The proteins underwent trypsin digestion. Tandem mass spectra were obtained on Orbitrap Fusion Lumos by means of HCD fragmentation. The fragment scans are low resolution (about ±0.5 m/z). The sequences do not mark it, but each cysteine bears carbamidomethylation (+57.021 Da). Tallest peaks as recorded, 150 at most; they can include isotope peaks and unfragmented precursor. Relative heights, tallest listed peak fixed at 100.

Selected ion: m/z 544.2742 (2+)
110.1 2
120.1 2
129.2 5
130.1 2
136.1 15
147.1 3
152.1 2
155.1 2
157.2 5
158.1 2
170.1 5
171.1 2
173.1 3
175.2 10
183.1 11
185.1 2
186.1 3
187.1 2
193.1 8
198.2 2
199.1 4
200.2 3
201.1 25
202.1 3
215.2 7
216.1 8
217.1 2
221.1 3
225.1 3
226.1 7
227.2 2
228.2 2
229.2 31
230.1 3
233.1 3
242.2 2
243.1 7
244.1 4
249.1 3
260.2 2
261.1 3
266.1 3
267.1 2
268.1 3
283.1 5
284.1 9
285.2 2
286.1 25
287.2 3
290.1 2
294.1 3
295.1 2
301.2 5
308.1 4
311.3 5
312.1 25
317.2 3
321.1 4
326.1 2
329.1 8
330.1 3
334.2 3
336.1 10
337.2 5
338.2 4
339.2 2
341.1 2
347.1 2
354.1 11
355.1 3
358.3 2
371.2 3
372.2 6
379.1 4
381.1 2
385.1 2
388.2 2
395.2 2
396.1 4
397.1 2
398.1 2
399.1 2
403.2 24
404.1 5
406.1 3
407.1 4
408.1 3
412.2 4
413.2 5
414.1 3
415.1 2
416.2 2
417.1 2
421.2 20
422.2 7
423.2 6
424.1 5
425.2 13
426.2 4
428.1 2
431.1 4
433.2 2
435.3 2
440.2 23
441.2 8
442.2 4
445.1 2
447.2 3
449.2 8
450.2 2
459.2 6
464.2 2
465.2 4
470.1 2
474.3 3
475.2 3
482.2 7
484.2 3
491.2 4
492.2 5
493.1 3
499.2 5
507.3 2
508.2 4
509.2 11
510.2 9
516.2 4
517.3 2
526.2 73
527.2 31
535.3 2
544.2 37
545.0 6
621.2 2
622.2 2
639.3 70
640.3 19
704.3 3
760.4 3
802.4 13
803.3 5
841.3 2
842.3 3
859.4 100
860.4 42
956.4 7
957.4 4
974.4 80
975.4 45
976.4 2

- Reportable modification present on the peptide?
  No, there is none to report.

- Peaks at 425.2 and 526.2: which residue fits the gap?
  It works out to 101.0, which fits threonine (T) (residue mass 101.0).

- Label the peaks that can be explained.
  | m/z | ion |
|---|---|
| 175.2 | y1+ |
| 338.2 | y2+ |
| 425.2 | y3+ |
| 526.2 | y4+ |
| 639.3 | y5+ |
| 802.4 | y6+ |
| 859.4 | y7+ |
| 974.4 | y8+ |
| 229.2 | b2+ |
| 286.1 | b3+ |
| 449.2 | b4+ |
| 407.1 | y3-H2O+ |
| 508.2 | y4-H2O+ |
| 509.2 | y4-NH3+ |
| 842.3 | y7-NH3+ |
| 268.1 | b3-H2O+ |
| 201.1 | a2+ |
| 421.2 | a4+ or y7-H2O++ |
| 136.1 | immonium Y |
| 426.2 | y3+ iso1 |
| 450.2 | b4+ iso1 |
| 527.2 | y4+ iso1 |
| 640.3 | y5+ iso1 |
| 803.3 | y6+ iso1 |
| 860.4 | y7+ iso1 |
| 975.4 | y8+ iso1 |

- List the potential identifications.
  IDGYITSYR
Posterior probability: 99%
Other contenders: none found

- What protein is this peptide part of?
  Titin (TTN, Q8WZ42), residues 19757 to 19765.

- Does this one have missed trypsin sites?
  None were missed.

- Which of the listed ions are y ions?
  y1, y2, y3, y4, y5, y6, y7 and y8.

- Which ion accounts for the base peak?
  m/z 859.4, ion y7+, the last 7 residues (GYITSYR), charge 1+.